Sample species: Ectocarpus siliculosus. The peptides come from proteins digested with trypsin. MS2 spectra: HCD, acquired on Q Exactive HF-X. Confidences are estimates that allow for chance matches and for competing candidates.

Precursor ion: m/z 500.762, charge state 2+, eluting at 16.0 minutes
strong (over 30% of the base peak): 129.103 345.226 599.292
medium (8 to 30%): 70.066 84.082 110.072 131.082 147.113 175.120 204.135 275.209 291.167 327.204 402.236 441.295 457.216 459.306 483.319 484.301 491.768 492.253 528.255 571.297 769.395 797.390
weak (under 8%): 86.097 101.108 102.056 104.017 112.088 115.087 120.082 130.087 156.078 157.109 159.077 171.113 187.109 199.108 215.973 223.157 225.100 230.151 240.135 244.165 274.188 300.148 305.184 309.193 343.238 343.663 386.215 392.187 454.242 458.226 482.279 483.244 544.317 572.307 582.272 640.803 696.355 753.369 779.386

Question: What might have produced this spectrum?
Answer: RGGADAAPTKG
How sure: 0.99
Alternatives: none close

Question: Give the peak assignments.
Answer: 70.066 imm P, 84.082 imm K-NH3, 101.108 imm K, 112.088 imm R-NH3, 187.109 y2-NH3+, 204.135 y2+, 240.135 internal AAP, 300.148 b7++, 305.184 y3+, 309.193 internal PTK-H2O, 327.204 internal PTK, 402.236 y4+, 454.242 b10-H2O++, 457.216 b5+, 492.253 p-NH3++, 528.255 b6+, 544.317 y6+, 571.297 a7+, 582.272 b7-NH3+, 599.292 b7+, 696.355 b8+, 769.395 y9-H2O+, 779.386 b9-H2O+, 797.390 b9+

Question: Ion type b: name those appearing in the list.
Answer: b5, b6, b7, b8 and b9.

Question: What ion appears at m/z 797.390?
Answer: m/z 797.390 is identified as b9+, representing the first 9 residues (RGGADAAPT), charge 1+.

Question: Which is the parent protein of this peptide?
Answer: Dolichyl-diphosphooligosaccharide--protein glycosyltransferase subunit 1 (RPN1, D7FKM8), residues 460 to 470.

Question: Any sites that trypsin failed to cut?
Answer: Missed sites: 2, after R1 and K10.